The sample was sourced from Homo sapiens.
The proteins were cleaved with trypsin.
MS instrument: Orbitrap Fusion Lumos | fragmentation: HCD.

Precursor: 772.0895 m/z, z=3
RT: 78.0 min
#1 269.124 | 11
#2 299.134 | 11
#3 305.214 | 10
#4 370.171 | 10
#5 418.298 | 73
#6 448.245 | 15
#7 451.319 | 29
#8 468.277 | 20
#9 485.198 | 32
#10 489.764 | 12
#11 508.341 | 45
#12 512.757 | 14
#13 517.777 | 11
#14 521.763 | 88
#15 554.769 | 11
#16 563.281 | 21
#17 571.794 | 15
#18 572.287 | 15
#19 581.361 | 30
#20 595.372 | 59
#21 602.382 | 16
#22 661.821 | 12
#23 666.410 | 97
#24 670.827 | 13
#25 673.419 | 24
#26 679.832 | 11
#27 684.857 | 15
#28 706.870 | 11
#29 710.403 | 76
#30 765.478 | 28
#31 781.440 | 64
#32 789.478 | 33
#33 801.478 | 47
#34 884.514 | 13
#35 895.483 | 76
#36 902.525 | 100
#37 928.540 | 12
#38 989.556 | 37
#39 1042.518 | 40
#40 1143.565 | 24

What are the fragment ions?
{"y1 +K[+304.2071]": 451.319, "y2 +G": 508.341, "y3 +S": 595.372, "y4 +A": 666.410, "y5 +V": 765.478, "y6 +Y": 928.540, "y11^2": 706.870, "b1 +[+304.2071]-L": 418.298, "b3 +PS": 602.382, "b4 +A": 673.419, "b5 +Q": 801.478, "b6 +T": 902.525, "b6-H2O": 884.514, "int. PNG": 269.124, "int. TPNG": 370.171, "int. PNGTD": 485.198, "tag ion": 305.214}

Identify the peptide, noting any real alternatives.
1. [+304.2071]-LPSAQTPNGTDYVASGK[+304.2071] | secure

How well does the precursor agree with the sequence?
The m/z should be 772.0893 in theory, so the error is +0.2 ppm.

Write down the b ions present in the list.
b1, b3, b4, b5 and b6.